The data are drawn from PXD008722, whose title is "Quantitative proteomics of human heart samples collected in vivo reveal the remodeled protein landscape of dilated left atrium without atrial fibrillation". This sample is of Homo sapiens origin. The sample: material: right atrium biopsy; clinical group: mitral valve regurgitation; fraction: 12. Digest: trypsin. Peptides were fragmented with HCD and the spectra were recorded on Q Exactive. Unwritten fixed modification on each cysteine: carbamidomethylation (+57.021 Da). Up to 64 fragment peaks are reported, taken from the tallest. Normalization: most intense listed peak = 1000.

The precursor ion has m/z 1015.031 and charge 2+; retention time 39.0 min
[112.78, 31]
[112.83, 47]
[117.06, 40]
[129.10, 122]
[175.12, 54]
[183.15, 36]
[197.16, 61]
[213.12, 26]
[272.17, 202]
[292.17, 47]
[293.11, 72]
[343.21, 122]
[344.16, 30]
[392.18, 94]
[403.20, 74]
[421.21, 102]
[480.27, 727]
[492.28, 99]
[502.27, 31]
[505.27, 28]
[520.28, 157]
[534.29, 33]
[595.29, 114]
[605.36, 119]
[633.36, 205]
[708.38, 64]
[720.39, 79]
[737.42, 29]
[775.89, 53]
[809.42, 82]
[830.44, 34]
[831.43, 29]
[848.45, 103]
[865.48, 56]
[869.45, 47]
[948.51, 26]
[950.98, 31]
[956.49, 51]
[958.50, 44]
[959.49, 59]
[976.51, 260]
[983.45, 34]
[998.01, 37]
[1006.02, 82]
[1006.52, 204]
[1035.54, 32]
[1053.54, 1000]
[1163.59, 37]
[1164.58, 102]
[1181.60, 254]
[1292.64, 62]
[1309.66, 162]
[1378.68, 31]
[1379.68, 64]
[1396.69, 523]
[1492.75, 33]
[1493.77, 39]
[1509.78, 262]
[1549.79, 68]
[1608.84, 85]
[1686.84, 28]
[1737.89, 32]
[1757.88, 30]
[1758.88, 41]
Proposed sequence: KYEVLSQQPFTLDHAPR, almost certain
Modifications: none | Theoretical neutral mass: 2028.0429 Da | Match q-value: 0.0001 | Species: Homo sapiens | Measured neutral mass: 2028.047 Da | Residues the ladder does not order: none
Ion assignments:
| m/z | ion |
|---|---|
| 1053.54 | y9 |
| 480.27 | y4 |
| 1396.69 | y12 |
| 1509.78 | y13 |
| 976.51 | b8 |
| 1181.60 | y10 |
| 633.36 | b5 |
| 1006.52 | p-NH3 2+ |
| 272.17 | y2 |
| 1309.66 | y11 |
| 520.28 | b4 |
| 343.21 | y3 |
| 605.36 | a5 |
| 595.29 | y5 |
| 848.45 | b7 |
| 421.21 | b3 |
| 1164.58 | y10-NH3 |
| 492.28 | a4 |
| 392.18 | internal YEV |
| 1608.84 | y14 |
| 809.42 | y7 |
| 1006.02 | p-H2O 2+ |
| 720.39 | b6 |
| 403.20 | b3-H2O |
| 293.11 | internal YE |
| 1549.79 | b13 |
| 1379.68 | y12-NH3 |
| 708.38 | y6 |
| 1292.64 | y11-NH3 |
| 959.49 | b8-NH3 |
| 175.12 | y1 |
| 956.49 | y8 |
| 292.17 | b2 |
| 869.45 | y15 2+ |
| 958.50 | b8-H2O |
| 1758.88 | b15 isotope |
| 1163.59 | y10-H2O |
| 830.44 | b7-H2O |
| 1492.75 | y13-NH3 |
| 1737.89 | y15 |
| 1035.54 | y9-H2O |
| 950.98 | y16 2+ |
| 1378.68 | y12-H2O |
| 502.27 | b4-H2O |
| 1757.88 | b15 |
| 344.16 | internal SQQ |
| 831.43 | b7-NH3 |
| 1686.84 | b14 |
| 505.27 | internal YEVL |
| 948.51 | a8 |